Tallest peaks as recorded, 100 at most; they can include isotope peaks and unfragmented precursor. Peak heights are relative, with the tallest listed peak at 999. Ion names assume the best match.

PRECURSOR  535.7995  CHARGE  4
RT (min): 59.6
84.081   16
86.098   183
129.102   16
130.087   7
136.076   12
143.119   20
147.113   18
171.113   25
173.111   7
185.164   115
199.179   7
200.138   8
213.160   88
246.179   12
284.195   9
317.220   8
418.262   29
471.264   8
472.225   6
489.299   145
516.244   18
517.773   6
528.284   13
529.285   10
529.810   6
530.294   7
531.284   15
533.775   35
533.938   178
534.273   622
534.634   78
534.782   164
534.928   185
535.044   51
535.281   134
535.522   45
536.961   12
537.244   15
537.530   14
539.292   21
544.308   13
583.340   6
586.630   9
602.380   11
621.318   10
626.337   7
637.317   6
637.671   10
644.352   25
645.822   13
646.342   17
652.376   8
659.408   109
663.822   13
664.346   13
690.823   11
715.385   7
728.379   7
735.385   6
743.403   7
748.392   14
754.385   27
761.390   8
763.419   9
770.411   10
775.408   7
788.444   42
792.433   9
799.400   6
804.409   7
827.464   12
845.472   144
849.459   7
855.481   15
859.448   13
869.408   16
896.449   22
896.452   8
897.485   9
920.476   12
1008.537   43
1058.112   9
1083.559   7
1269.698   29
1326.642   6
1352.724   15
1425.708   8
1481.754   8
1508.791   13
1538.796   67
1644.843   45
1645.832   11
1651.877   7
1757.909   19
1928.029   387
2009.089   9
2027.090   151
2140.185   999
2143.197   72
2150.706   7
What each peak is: 147.113: y1; 246.179: y2; 317.220: y3; 418.262: y4; 489.299: y5; 602.380: y6; 659.408: y7; 788.444: y8; 845.472: y9; 1008.537: y10; 754.385: y14^2; 1644.843: y15; 1757.909: y16; 1928.029: y18; 2027.090: y19; 213.160: b2; 284.195: b3; 1352.724: b12; 1481.754: b13; 1538.796: b14; 1651.877: b15; 129.102: y1-18; 130.087: y1-17; 827.464: y9-18; 920.476: y17-17^2; 2009.089: y19-18; 761.390: b14-17^2; 185.164: a2; 2140.185: precursor; 143.119: internal-VA-28; 171.113: internal-VA; 84.081: K-17 immonium; 86.098: L/I immonium; 136.076: Y immonium
Top candidate: IVAVLHDKQQYGEGIATAVK (99%)
Elemental formula: C96H158N26O29
Theoretical neutral mass: 2139.1688 Da
Bonds covered: 16 of 19
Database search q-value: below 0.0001
Order not shown by the fragments: D7-Q10

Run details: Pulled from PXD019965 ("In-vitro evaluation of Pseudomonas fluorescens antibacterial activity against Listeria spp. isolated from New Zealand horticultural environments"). Taxonomy: Pseudomonas fluorescens. Sample conditions: material: cells; medium: BHI broth; time: 24 h growth; extract: whole-cell lysate, tryptic digest. The digestion used trypsin. For these measurements the instrument was TripleTOF 6600.